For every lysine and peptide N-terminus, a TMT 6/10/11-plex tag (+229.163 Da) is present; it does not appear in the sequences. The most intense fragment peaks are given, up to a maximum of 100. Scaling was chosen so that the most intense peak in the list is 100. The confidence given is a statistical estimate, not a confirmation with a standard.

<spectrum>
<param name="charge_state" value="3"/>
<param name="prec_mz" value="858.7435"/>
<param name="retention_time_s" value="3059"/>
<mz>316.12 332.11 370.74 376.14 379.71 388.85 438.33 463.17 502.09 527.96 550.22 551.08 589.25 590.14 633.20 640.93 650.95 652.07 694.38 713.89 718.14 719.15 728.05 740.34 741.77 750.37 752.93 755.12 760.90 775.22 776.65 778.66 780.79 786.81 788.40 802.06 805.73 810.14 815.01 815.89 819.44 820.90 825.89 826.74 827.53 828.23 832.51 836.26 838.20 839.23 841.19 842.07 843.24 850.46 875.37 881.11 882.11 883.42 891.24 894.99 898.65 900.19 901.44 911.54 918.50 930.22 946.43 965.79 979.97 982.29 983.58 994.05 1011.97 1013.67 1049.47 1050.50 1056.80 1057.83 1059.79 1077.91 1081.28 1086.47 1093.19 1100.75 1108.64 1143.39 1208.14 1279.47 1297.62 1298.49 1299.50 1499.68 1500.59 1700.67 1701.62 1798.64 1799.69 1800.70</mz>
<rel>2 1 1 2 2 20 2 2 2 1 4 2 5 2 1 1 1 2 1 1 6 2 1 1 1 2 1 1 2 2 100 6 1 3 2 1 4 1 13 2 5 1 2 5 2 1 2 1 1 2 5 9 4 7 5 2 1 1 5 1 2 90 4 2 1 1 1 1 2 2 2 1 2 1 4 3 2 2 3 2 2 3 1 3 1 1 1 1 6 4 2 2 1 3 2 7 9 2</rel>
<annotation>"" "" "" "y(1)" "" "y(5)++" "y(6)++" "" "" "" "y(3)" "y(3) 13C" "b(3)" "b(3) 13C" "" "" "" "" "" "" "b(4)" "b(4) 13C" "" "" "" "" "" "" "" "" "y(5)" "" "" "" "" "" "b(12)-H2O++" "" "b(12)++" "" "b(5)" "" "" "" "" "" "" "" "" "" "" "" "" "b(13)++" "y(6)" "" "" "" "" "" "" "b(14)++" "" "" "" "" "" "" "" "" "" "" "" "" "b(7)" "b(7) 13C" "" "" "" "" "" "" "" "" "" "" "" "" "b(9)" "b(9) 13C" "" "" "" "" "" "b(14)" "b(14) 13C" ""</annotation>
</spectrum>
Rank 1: MDIETN[Deamidated]DTFSDEAVPESSK
How sure: 95%
Close rivals: -
Modified residues: deamidation on N6 | Matched intensity: 67% | Bond coverage: 10 of 18 | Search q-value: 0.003 | Precursor neutral mass: 2573.209 Da

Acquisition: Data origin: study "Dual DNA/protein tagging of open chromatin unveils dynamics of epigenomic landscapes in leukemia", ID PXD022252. Species sampled: Homo sapiens. The sample: material: nuclear lysate; extract: streptavidin enrichment of biotin-tagged chromatin proteins. The proteins had been digested by trypsin. Instrument = LTQ Orbitrap; fragmentation = CID. MS2 resolution: low (0.5 m/z tolerance).